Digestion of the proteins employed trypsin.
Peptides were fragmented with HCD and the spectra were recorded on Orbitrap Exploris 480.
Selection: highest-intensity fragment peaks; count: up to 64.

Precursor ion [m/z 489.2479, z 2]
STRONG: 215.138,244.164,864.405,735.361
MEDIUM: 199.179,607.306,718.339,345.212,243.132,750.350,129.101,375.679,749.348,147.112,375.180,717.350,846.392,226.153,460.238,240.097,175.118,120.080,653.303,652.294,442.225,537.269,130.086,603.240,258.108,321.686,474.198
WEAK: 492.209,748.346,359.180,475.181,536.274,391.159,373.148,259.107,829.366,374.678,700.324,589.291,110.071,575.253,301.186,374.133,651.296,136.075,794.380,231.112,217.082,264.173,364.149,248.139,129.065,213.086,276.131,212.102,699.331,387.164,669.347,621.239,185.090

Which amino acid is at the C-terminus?
That is lysine (K).

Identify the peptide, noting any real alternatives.
IEQFDTPK
Confidence in the match: 99%

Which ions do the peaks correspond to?
imm. F = 120.080 | y1-H2O = 129.101 | y1-NH3 = 130.086 | y1 = 147.112 | a2 = 215.138 | int. DT = 217.082 | y2-H2O = 226.153 | int. EQ-H2O = 240.097 | b2 = 243.132 | y2 = 244.164 | int. QF-CO = 248.139 | int. EQ = 258.108 | int. QF = 276.131 | y3 = 345.212 | y6-H2O^2 = 359.180 | int. FDT = 364.149 | int. QFD = 391.159 | y4-H2O = 442.225 | y4 = 460.238 | int. QFDT = 492.209 | y5-H2O = 589.291 | y5 = 607.306 | y6-H2O = 717.350 | y6-NH3 = 718.339 | y6 = 735.361 | y7-H2O = 846.392 | y7 = 864.405

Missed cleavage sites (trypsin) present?
Zero missed sites.

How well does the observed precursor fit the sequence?
The mass error is -5.4 ppm, as the calculated m/z is 489.2506.

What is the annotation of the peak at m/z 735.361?
The peak at m/z 735.361 is assigned to y6, which represents the last 6 residues (QFDTPK), charge 1+.

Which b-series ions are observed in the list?
b2.